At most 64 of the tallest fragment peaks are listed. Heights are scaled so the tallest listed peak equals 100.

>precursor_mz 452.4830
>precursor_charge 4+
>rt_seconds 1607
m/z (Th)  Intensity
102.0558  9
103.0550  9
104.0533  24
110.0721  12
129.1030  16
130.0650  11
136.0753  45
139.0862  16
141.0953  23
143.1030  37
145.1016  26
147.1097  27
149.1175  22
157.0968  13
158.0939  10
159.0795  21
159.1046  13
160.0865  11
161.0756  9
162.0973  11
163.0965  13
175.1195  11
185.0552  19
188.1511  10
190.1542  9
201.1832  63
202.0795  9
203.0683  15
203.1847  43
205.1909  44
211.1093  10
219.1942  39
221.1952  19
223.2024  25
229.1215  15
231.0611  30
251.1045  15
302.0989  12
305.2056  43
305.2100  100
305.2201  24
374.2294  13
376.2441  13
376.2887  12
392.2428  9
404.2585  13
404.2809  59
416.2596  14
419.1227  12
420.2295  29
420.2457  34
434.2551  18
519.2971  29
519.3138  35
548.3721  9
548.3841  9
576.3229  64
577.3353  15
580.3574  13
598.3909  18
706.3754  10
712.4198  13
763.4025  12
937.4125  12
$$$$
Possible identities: {"[iTRAQ8plex]-VDGMDDASNFK[iTRAQ8plex]": 0.99}
Mods: an iTRAQ 8-plex tag on the N-terminus and an iTRAQ 8-plex tag on K11; Theoretical neutral mass: 1805.9079 Da; Share of listed intensity explained: 24%; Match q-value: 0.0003; From protein: Unconventional myosin-Ia (MYO1A, A0ABI7Y613); Species: Felis catus
Identified fragments: 104.05: imm(M); 305.21: cleaved tag; 376.29: a1+; 404.28: b1+; 519.31: b2+; 576.32: b3+; 598.39: y2+; 712.42: y3+; 937.41: b6+

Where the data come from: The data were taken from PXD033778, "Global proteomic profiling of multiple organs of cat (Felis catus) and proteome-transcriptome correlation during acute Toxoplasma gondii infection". Source organism: Felis catus. Experimental condition: time: 7 days post-infection. The digesting enzyme was trypsin. Acquisition was done on TripleTOF 5600.